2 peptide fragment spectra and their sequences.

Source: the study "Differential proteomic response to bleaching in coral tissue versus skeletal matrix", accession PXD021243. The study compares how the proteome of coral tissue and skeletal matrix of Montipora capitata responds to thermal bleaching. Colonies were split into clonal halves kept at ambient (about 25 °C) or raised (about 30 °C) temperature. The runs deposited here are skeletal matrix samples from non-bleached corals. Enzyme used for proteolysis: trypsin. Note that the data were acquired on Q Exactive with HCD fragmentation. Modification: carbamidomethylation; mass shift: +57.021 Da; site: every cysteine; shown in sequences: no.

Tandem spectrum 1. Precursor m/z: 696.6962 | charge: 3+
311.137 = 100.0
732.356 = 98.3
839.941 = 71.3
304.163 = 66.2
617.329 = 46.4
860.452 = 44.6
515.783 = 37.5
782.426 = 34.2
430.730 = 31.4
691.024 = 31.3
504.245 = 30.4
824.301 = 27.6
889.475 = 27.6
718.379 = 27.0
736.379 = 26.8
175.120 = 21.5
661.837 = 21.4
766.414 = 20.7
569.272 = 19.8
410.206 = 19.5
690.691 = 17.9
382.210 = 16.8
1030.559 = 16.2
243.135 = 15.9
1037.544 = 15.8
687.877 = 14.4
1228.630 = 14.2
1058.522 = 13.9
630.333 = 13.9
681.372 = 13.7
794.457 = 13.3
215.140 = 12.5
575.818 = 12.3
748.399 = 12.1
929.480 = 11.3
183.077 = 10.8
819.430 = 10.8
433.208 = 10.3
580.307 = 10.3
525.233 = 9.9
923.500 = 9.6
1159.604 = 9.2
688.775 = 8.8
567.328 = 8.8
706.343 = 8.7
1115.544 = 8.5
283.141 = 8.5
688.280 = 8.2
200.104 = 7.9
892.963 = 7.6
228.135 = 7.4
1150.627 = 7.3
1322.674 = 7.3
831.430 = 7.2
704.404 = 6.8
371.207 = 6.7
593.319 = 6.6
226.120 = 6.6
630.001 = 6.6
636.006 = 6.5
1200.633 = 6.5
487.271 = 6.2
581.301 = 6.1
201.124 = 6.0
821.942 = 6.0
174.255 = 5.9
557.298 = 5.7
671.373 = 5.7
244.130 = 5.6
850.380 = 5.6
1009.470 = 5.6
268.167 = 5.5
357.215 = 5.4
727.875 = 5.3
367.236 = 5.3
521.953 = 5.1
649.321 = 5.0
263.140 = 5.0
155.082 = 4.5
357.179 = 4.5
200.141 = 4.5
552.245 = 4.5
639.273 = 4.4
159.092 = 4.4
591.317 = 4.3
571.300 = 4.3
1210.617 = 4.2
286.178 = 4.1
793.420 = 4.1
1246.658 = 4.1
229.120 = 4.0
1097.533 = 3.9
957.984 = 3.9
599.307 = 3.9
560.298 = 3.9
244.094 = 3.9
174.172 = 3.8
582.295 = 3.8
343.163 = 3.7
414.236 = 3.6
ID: [Gln->pyro-Glu]-QAQVDKLYEGLKDLAEER
Estimated probability: 99%
Mass error: +6.3 ppm
Neutral mass: 2087.067 Da
Residues the ladder does not order: Q1-A2
Matched peaks: [(175.120, "y1"), (304.163, "y2"), (433.208, "y3"), (504.245, "y4"), (617.329, "y5"), (732.356, "y6"), (860.452, "y7"), (430.730, "y7++"), (487.271, "y8++"), (1030.559, "y9"), (515.783, "y9++"), (1159.604, "y10"), (580.307, "y10++"), (1322.674, "y11"), (661.837, "y11++"), (718.379, "y12++"), (782.426, "y13++"), (839.941, "y14++"), (889.475, "y15++"), (593.319, "y15+++"), (636.006, "y16+++"), (183.077, "b2"), (311.137, "b3"), (410.206, "b4"), (525.233, "b5"), (766.414, "b7"), (929.480, "b8"), (1058.522, "b9"), (1115.544, "b10"), (1228.630, "b11"), (736.379, "b13++"), (892.963, "b16++"), (571.300, "y10-H2O++"), (831.430, "y14-NH3++"), (748.399, "b7-H2O"), (1097.533, "b10-H2O"), (1210.617, "b11-H2O"), (819.430, "b15-H2O++"), (155.082, "a2"), (283.141, "a3"), (382.210, "a4"), (1200.633, "a11"), (690.691, "parent-H2O+++"), (691.024, "parent-NH3+++"), (200.104, "internal-AQ"), (200.141, "internal-QV-CO"), (201.124, "internal-DL-CO"), (228.135, "internal-QV"), (229.120, "internal-DL"), (244.130, "internal-DK"), (343.163, "internal-QVD"), (357.215, "internal-DKL"), (414.236, "internal-GLKD")]

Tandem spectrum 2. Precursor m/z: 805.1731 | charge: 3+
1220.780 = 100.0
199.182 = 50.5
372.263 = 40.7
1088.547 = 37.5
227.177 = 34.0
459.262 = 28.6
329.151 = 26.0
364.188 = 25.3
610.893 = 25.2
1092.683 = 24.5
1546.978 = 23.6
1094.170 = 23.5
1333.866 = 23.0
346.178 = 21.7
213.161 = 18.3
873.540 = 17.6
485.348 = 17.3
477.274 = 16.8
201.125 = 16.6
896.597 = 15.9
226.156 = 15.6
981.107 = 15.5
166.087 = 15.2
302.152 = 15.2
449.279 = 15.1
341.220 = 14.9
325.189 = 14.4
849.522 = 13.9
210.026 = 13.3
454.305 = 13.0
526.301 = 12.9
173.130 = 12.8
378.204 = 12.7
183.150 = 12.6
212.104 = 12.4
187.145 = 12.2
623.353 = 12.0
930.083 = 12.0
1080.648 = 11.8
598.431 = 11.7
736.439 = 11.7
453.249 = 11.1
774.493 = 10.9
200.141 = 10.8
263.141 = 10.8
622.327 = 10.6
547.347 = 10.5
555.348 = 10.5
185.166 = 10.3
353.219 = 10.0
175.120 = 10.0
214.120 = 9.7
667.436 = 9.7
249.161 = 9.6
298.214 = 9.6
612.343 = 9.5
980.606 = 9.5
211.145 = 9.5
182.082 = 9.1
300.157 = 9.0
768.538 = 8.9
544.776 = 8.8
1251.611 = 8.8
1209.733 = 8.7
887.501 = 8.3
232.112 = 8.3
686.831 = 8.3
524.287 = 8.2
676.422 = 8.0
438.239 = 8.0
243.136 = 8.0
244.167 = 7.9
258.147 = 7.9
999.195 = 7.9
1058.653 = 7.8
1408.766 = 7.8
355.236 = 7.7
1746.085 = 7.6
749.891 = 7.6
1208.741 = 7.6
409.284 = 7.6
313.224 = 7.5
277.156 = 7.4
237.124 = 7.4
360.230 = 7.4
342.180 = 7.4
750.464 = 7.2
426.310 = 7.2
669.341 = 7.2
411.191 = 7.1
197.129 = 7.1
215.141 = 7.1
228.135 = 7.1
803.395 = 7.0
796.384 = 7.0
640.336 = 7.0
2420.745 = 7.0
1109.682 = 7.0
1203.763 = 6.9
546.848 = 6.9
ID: LLAGVTIAQGGVLPNIQAVLLPKK
Estimated probability: 98%
Mass error: +5.9 ppm
Neutral mass: 2412.497 Da
Residues the ladder does not order: A8-Q9, G10-V12, P14-I16, A18-V19, P22-K24
Matched peaks: [(372.263, "y3"), (485.348, "y4"), (598.431, "y5"), (768.538, "y7"), (896.597, "y8"), (1220.780, "y11"), (610.893, "y11++"), (1333.866, "y12"), (667.436, "y12++"), (1546.978, "y15"), (1746.085, "y17"), (873.540, "y17++"), (930.083, "y18++"), (980.606, "y19++"), (1058.653, "y21++"), (1094.170, "y22++"), (227.177, "b2"), (298.214, "b3"), (355.236, "b4"), (454.305, "b5"), (555.348, "b6"), (1080.648, "b12"), (1203.763, "y11-NH3"), (849.522, "b9-H2O"), (199.182, "a2"), (426.310, "a5"), (214.120, "internal-GGV"), (228.135, "internal-AGV"), (258.147, "internal-GVT"), (325.189, "internal-LPN"), (341.220, "internal-LAGV"), (342.180, "internal-QGGV"), (453.249, "internal-PNIQ"), (524.287, "internal-PNIQA"), (623.353, "internal-PNIQAV"), (981.107, "y19++ M+1")]